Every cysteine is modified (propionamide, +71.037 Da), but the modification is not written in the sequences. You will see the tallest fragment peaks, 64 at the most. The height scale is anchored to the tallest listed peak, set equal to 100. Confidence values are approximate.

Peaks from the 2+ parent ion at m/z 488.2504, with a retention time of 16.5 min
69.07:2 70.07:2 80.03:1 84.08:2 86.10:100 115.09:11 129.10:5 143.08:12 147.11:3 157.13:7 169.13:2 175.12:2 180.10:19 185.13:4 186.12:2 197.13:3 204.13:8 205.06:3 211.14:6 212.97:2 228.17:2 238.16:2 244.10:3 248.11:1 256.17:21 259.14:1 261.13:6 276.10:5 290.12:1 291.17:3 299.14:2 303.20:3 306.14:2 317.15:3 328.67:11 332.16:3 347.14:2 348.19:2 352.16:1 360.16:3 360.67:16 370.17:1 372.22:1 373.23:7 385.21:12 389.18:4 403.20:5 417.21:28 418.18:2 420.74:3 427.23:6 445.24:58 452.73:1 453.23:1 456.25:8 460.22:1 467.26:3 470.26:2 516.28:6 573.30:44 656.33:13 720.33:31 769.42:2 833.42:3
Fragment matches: 147.11: y1, 204.13: y2, 291.17: y3, 348.19: y4, 445.24: y5, 516.28: y6, 573.30: y7, 720.33: y8, 360.67: y8++, 833.42: y9, 417.21: y9++, 452.73: y10++, 143.08: b2, 256.17: b3, 403.20: b4, 460.22: b5, 129.10: y1-H2O, 186.12: y2-H2O, 427.23: y5-H2O, 656.33: y8-CH4SO, 328.67: y8-CH4SO++, 352.16: y8-NH3++, 769.42: y9-CH4SO, 385.21: y9-CH4SO++, 420.74: y10-CH4SO++, 238.16: b3-H2O, 467.26: b6-CH4SO, 115.09: a2, 228.17: a3, 456.25: p-CH4SO++, 157.13: internal AI-CO, 185.13: internal AI, 205.06: internal M[+15.9949]G, 261.13: internal IM[+15.9949], 276.10: internal M[+15.9949]GA, 299.14: internal PGSG, 332.16: internal AIM[+15.9949], 389.18: internal AIM[+15.9949]G, 70.07: immonium P, 84.08: immonium K-NH3, 86.10: immonium L/I, 453.23: y10++ iso1
ID: AAIM[+15.9949]GAPGSGK (high, 99%)
Mods: oxidation on M4 | Theoretical neutral mass: 974.4855 Da | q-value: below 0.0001 | From protein: GTP:AMP phosphotransferase AK3, mitochondrial (AK3, P08760) | Location: 10-20 | Species: Bos taurus

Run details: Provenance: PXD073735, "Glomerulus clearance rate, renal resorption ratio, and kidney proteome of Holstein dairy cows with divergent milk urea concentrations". Sampled organism(s): Bos taurus. Sample conditions: strain: German Holstein; material: kidney cortex and medulla; medium: total mixed ration, 15% crude protein. The sample was digested using trypsin. MS/MS acquired on Q Exactive HF.